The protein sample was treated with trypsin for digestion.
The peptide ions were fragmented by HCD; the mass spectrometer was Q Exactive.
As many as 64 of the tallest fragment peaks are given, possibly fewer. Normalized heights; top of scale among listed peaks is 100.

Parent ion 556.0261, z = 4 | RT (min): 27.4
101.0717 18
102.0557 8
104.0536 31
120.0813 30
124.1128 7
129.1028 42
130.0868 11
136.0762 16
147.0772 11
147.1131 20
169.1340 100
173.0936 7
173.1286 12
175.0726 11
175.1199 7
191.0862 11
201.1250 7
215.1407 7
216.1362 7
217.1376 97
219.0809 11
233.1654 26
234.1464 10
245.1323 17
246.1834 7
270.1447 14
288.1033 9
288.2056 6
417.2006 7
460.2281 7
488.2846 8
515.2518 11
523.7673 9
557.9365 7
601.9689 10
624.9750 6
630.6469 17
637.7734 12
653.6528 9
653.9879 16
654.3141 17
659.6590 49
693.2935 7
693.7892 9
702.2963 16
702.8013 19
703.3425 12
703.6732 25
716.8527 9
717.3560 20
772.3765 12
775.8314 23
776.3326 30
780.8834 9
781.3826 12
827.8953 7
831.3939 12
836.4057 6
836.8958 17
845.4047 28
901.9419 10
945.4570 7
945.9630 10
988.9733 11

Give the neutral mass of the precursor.
The expression (m/z − 1.00728) × 4 evaluates to 2220.075 Da.

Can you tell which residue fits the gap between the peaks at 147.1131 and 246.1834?
The difference is 99.0703, which corresponds to valine (V), residue mass 99.0684.

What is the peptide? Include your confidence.
IMSSIEQKEESKNNDQNVK (very high)

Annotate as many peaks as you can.
101.07 immonium Q, 102.06 immonium E, 104.05 immonium M, 129.10 y1-H2O, 130.09 y1-NH3, 147.08 internal SS-CO, 147.11 y1, 173.13 internal SI-CO, 175.07 internal SS, 191.09 internal MS-CO, 201.13 internal SI, 216.14 internal SK, 217.14 a2, 219.08 internal MS, 245.13 b2, 246.18 y2, 417.20 internal SSIE, 488.28 y4, 515.25 b9-NH3++, 523.77 b9++, 630.65 y16+++, 659.66 y17+++, 703.34 y18+++, 703.67 y18+++ 13C, 716.85 y12++, 717.36 y6, 772.38 y13-NH3++, 780.88 y13++, 781.38 y13++ 13C, 831.39 y7, 836.41 y14-H2O++, 836.90 y14-NH3++, 845.40 y14++, 901.94 y15++, 945.46 y16++, 945.96 y16++ 13C, 988.97 y17++